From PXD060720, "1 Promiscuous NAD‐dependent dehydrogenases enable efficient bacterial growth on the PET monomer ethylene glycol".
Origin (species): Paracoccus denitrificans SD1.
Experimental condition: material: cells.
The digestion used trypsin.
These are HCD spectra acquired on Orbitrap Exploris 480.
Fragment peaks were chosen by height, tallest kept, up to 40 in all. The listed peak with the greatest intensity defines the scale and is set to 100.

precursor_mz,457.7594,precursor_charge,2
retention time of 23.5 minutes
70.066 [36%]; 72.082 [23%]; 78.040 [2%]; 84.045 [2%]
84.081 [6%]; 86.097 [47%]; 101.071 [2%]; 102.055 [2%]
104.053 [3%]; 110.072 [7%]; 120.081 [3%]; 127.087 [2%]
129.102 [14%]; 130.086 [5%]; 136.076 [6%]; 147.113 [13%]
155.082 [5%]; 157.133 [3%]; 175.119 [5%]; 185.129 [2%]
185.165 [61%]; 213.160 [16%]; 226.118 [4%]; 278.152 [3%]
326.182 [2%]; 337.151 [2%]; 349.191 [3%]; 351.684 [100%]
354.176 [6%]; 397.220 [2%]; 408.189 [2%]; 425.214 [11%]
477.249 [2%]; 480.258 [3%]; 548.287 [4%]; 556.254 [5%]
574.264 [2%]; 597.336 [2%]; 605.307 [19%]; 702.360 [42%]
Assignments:
* 147.113 = y1
* 278.152 = y2
* 349.191 = y3
* 477.249 = y4
* 548.287 = y5
* 605.307 = y6
* 702.360 = y7
* 351.684 = y7^2+
* 213.160 = b2
* 129.102 = y1-H2O
* 130.086 = y1-NH3
* 185.165 = a2
* 127.087 = internal PG-CO
* 155.082 = internal PG
* 226.118 = internal PGA
* 354.176 = internal PGAQ
* 425.214 = internal PGAQA
* 556.254 = internal PGAQAM
* 70.066 = imm(P)
* 72.082 = imm(V)
* 84.045 = imm(Q-NH3)
* 84.081 = imm(K-NH3)
* 86.097 = imm(L/I)
* 101.071 = imm(Q)
* 104.053 = imm(M)
Candidates:
1. LVPGAQAMK, high
PTMs: none | Molecular formula: C40H71N11O11S | Calculated monoisotopic mass: 913.5055 Da | Intensity explained: 91% | Bond coverage: 7 of 8 | Source protein: aminomethyltransferase (Pden_2348, A1B4J4) | Position in protein: 159-167